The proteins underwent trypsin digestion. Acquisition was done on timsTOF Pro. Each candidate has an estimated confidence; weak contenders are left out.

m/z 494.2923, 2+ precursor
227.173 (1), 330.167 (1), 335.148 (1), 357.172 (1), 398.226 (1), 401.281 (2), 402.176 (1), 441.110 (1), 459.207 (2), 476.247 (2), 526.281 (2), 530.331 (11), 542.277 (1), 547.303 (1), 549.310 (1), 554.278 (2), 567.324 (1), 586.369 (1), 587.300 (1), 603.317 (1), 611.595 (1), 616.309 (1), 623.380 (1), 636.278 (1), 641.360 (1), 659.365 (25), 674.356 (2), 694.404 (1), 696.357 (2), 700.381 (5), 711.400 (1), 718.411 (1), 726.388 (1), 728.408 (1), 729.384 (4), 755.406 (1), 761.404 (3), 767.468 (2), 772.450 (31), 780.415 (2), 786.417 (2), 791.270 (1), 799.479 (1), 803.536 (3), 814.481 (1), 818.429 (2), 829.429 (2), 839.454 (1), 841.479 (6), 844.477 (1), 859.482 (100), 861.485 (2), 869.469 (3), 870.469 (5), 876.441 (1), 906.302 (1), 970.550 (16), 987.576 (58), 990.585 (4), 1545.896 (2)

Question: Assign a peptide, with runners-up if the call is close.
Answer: KSLEEIIR (99%)

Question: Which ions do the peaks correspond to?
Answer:
859.482 y7
987.576 parent
772.450 y6
659.365 y5
530.331 y4
841.479 y7-H2O
700.381 b6
459.207 int(SLEE)
401.281 y3
227.173 int(II)
398.226 b7-H2O++
641.360 y5-H2O
587.300 b5

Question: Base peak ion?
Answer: The peak at m/z 859.482 comes from y7, that is, the last 7 residues (SLEEIIR), charge 1+.